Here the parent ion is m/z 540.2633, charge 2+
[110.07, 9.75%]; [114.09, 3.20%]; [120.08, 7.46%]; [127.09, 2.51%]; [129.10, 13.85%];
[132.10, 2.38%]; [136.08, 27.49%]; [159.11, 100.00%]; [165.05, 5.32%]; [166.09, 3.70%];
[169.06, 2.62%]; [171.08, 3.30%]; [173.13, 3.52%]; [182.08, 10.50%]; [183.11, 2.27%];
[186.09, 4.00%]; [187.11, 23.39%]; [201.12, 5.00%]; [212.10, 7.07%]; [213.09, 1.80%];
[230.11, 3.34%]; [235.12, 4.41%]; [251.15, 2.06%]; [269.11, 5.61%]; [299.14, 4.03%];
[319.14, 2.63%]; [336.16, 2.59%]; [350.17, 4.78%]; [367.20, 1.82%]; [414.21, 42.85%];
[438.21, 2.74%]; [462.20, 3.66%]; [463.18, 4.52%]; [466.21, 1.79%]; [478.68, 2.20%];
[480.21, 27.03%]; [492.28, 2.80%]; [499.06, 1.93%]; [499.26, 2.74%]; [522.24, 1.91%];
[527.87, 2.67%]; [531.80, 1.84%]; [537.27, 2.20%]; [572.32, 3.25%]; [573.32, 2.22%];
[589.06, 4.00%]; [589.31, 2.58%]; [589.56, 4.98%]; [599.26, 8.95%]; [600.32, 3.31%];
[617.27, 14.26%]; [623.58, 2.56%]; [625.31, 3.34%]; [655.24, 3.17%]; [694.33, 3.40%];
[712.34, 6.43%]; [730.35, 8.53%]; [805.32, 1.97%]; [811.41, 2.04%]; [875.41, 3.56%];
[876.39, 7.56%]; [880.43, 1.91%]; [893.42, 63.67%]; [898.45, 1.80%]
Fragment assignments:
m/z 182.08: y1+ +Y
m/z 269.11: y2+ +S
m/z 480.21: y4+ +PN
m/z 617.27: y5+ +H
m/z 730.35: y6+ +L
m/z 893.42: y7+ +Y
m/z 187.11: b2+ +SV
m/z 350.17: b3+ +Y
m/z 600.32: b5+ +LH
m/z 811.41: b7+ +PN
m/z 898.45: b8+ +S
m/z 462.20: y4-H2O+
m/z 463.18: y4-NH3+
m/z 599.26: y5-H2O+
m/z 712.34: y6-H2O+
m/z 875.41: y7-H2O+
m/z 876.39: y7-NH3+
m/z 880.43: b8-H2O+
m/z 159.11: a2+
m/z 572.32: a5+
m/z 212.10: internal-PN
m/z 235.12: internal-HP
m/z 251.15: internal-LH
m/z 299.14: internal-PNS
m/z 414.21: internal-YLH
m/z 110.07: Imm-H
m/z 136.08: Imm-Y
Best candidate: SVYLHPNSY
Match probability: 99%
Modified residues: none | Monoisotopic mass: 1078.5084 Da | Error: +3.4 ppm | Explained intensity: 77% | Bonds covered: 6 of 8 | Protein's organism: Homo sapiens

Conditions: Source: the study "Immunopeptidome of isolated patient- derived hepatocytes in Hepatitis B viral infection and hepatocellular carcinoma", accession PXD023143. Taxon: Homo sapiens. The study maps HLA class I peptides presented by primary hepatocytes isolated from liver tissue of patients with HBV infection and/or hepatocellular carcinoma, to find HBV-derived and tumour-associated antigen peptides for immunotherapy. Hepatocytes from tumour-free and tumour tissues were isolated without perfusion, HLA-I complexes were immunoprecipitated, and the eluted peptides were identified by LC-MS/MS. The sample: extract: HLA-I bound peptides (immunoprecipitation). The samples were not digested with a protease. The instrument in this experiment was Orbitrap Fusion Lumos; ions were fragmented by HCD.